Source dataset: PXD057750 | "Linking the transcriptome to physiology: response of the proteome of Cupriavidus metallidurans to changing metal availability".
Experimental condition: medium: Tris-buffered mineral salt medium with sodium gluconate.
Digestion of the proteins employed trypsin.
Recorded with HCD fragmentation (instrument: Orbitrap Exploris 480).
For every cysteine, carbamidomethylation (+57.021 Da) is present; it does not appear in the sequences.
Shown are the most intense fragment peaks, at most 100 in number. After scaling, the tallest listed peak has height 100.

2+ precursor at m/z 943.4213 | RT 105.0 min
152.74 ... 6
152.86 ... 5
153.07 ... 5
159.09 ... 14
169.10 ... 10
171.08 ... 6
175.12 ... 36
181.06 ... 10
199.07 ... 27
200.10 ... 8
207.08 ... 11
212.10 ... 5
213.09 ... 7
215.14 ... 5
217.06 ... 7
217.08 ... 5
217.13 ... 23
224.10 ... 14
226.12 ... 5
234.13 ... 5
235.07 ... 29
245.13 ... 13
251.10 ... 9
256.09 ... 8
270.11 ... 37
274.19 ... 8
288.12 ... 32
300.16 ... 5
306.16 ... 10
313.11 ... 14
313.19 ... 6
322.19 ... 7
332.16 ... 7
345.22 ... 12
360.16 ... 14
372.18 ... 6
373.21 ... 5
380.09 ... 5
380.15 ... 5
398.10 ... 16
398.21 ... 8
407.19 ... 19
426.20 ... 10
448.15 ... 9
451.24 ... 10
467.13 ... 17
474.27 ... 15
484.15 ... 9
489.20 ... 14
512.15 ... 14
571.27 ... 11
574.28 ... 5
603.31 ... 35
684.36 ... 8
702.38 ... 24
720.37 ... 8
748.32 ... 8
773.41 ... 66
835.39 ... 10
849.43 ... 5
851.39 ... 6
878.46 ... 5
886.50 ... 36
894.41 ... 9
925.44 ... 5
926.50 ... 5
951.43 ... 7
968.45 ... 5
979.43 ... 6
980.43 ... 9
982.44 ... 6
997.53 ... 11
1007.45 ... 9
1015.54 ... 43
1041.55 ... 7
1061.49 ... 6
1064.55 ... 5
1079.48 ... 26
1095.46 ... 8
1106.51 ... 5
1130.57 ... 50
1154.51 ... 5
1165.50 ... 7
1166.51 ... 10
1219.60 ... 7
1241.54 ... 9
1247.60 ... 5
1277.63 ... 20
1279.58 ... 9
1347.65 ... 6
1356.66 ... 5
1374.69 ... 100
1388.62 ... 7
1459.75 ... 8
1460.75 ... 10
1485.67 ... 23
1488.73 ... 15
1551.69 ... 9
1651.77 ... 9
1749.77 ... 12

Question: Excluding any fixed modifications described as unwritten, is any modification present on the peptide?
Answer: Yes, list oxidation on M1 and dioxidation on M3.

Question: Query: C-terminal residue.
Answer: Arginine, R.

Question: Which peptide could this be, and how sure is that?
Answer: M(ox)SM(diox)NPFDEIAVEEAVR [90%]

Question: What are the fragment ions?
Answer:
b2-CH4SO+: 171.08
y1+: 175.12
a2+: 207.08
internal NP: 212.10
b2-H2O+: 217.06
internal PF-CO: 217.13
b2+: 235.07
internal PF: 245.13
y2+: 274.19
internal AVE: 300.16
y3+: 345.22
internal PFD: 360.16
b3-H2O+: 380.09
b3+: 398.10
b4-CH4SO+: 448.15
y4+: 474.27
a4+: 484.15
internal PFDE: 489.20
b4+: 512.15
y5+: 603.31
y6+: 702.38
y7+: 773.41
y8+: 886.50
y9-H2O+: 997.53
y9+: 1015.54
y10+: 1130.57
y11+: 1277.63
y12+: 1374.69
y13+: 1488.73
y14+: 1651.77

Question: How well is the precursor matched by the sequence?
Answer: The m/z should be 943.4190 in theory, so the error is +2.5 ppm.

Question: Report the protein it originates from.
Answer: Electron transfer flavoprotein subunit beta (etfB, Q1LQF3), residues 51 to 66.

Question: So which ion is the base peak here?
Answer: m/z 1374.69 = y12+; the last 12 residues (PFDEIAVEEAVR), charge 1+.